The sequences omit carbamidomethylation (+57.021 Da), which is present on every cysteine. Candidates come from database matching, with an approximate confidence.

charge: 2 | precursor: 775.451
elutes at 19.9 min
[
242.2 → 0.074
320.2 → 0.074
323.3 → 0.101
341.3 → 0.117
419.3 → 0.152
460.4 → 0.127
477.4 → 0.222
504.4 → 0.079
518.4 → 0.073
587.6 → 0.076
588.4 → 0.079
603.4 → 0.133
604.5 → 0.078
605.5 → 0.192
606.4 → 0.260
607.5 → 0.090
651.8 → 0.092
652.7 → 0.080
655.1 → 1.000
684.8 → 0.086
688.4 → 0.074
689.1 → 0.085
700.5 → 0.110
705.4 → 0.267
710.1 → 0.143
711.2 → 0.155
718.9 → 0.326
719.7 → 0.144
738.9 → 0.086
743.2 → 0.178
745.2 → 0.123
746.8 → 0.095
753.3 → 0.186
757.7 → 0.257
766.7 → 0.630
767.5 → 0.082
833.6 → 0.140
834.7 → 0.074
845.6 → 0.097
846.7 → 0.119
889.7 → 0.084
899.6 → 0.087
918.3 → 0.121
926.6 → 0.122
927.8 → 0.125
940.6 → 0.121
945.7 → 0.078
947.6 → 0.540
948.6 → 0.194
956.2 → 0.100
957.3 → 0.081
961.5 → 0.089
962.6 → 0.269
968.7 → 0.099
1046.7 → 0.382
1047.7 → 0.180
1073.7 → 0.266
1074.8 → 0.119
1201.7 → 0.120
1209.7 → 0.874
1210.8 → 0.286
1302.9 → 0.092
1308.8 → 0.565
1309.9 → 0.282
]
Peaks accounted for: 242.2 = b2, 323.3 = b3-H2O, 341.3 = b3, 460.4 = y4-NH3, 477.4 = y4, 504.4 = b4, 588.4 = y5-H2O, 603.4 = b5, 605.5 = y10^2, 606.4 = y5, 607.5 = y5 13C, 655.1 = y11^2, 688.4 = y6-NH3, 700.5 = b6-NH3, 705.4 = y6, 718.9 = y12^2, 766.7 = precursor-H2O^2, 833.6 = y7, 834.7 = y7 13C, 845.6 = b7, 926.6 = b8-H2O, 947.6 = y8, 948.6 = y8 13C, 1046.7 = y9, 1047.7 = y9 13C, 1073.7 = b9, 1074.8 = b9 13C, 1201.7 = b10, 1209.7 = y10, 1210.8 = y10 13C, 1302.9 = b11, 1308.8 = y11, 1309.9 = y11 13C
Proposed sequence: IKVYVNKVEQTTK
Est. probability: 0.99
PTMs: none
Theoretical neutral mass: 1548.8875 Da
Intensity explained: 69%
Backbone bonds with an ion: 11 of 12
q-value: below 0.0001
Source protein: Transcription termination/antitermination protein NusA (nusA, A0A0H3K8E2)
Residues: 179-191
Taxon: Staphylococcus aureus
Order not fixed by the main ion series: T12-K13

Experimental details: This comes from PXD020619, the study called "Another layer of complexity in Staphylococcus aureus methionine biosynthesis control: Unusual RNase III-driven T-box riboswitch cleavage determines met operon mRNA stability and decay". Derived from Staphylococcus aureus subsp. aureus str. Newman. The digest was prepared with trypsin. Which fragmentation method? CID. Fragments were measured at unit resolution, so match them within 0.5 m/z.